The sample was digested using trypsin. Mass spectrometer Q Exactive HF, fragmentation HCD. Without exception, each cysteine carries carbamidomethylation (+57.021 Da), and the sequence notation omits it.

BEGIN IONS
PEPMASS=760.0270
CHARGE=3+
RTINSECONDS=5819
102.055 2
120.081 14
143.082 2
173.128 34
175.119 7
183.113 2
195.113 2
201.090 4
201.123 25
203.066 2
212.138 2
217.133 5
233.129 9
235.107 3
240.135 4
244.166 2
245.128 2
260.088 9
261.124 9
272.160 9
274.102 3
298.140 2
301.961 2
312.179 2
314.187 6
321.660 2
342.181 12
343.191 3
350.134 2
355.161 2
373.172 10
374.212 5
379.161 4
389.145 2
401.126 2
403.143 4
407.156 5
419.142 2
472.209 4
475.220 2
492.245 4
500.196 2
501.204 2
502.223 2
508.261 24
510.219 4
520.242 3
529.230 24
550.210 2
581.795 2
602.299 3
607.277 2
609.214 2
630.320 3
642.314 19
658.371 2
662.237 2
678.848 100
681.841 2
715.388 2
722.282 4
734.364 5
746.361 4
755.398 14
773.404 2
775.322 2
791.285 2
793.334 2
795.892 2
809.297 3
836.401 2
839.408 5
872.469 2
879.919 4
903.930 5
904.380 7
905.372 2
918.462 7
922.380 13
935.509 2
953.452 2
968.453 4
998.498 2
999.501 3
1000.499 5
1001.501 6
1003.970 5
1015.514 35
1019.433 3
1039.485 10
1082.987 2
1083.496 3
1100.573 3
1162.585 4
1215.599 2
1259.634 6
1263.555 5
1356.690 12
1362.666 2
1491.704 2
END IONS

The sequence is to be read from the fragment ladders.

The neutral mass is 2277.059 Da for the 3+ precursor at m/z 760.0270.

The y series is read from the C-terminus and starts from water plus a proton (19.018):
y1 175.119: +156.101 = R
y2 312.179: +137.060 = H
y3 472.209: +160.030 = C(+57.02)
y4 529.230: +57.021 = G
y5 642.314: +113.084 = L/I
y6 755.398: +113.084 = L/I
y7 918.462: +163.064 = Y
y8 1015.514: +97.052 = P
y9 1162.585: +147.071 = F
y10 1259.634: +97.049 = P
y11 1356.690: +97.056 = P
Intact peptide (MH+) less the final y ion: 921.38 = a gap (residues unknown)

b-ion series, N-terminus onward, starting at 1.007 (a proton):
b2 201.123: +200.116 = perhaps L/I + S, or T + V (order unknown)
b4 373.172: +172.049 = perhaps D + G (order unknown)
b5 520.242: +147.070 = F
b6 607.277: +87.035 = S
b8 793.334: +186.057 = perhaps A + D, or E + G (order unknown)
b9 922.380: +129.046 = E
b10 1019.433: +97.053 = P
b12 1263.555: +244.122 = perhaps F + P, or L/I + M (order unknown)

Sequence with mass gaps: (200.116 Da)(172.049 Da)FS(186.057 Da)EPPFPYLLGCHR. Leu and Ile weigh the same, so both are written L.

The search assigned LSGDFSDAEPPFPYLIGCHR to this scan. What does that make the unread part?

200.116: LS, 200.116 by calculation
172.049: GD, 172.048 by calculation
186.057: DA, 186.064 by calculation
The whole peptide comes to 2277.052 Da, against 2277.059 measured.

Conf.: firm
Fragment matches: 678.848: y11++ | 1015.514: y8 | 173.128: a2 | 201.123: b2 | 529.230: y4 | 508.261: y8++ | 642.314: y5 | 120.081: Imm-F | 755.398: y6 | 922.380: b9 | 1356.690: y11 | 342.181: int PPF | 373.172: b4 | 1039.485: y18++ | 261.124: int PY | 233.129: int PY-CO | 260.088: int SGD | 918.462: y7 | 175.119: y1 | 1259.634: y10 | 1263.555: b12 | 407.156: int SGDF | 734.364: y12-H2O++ | 217.133: int PF-CO | 492.245: a5 | 240.135: b3-H2O | 879.919: y15++ | 472.209: y3 | 403.143: int SDAE | 1162.585: y9 | 630.320: y10++ | 520.242: b5 | 1019.433: b10 | 274.102: int SDA | 602.299: int PPFPY | 235.107: int FS | 1083.496: y19++ 13C | 203.066: int SD | 321.660: y5++ | 836.401: y14++ | 350.134: int DFS | 312.179: y2 | 793.334: b8 | 775.322: b8-H2O | 298.140: int AEP | 183.113: b2-H2O | 102.055: Imm-E | 581.795: y9++ | 355.161: b4-H2O | 245.128: int PF | 607.277: b6 | 998.498: y8-NH3 | 1082.987: y19++ | 953.452: y16++ | 195.113: int PP
Likely also present: SLAAEESVEFDVEVDNSGRPK (3+), giving 244.166: y2 | 272.160: b3 | 1001.501: y9 | 1100.573: y10 | 1215.599: y11 | 1362.666: y12 | 1491.704: y13